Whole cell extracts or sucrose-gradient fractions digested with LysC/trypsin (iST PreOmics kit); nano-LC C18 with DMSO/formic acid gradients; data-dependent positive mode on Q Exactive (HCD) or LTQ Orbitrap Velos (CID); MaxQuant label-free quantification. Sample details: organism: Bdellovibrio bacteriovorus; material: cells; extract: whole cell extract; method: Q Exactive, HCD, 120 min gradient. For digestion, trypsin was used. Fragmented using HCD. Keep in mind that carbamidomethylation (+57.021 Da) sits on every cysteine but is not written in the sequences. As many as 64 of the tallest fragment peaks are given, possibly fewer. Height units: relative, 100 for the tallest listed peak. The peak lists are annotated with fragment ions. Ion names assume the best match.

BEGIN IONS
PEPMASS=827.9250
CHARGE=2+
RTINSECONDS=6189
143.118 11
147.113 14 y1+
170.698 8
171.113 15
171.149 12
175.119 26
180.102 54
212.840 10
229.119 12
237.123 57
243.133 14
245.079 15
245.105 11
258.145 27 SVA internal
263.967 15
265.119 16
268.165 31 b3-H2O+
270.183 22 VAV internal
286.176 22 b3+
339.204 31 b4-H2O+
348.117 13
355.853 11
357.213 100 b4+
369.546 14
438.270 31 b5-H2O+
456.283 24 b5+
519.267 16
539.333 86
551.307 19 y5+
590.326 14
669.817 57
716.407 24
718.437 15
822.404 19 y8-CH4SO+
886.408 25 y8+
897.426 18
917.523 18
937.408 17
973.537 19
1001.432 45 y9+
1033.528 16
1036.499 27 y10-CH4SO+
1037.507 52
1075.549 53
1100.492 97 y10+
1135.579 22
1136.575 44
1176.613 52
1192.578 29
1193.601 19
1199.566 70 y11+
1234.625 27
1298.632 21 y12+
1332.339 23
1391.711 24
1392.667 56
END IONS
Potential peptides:
1) VSVAVVVDGMM(ox)TTTTK (prob. 0.50)
2) VSVAVVVDGM(ox)MTTTTK (prob. 0.45)
The peaks do not settle the modification site.
Precursor neutral mass: 1653.835 Da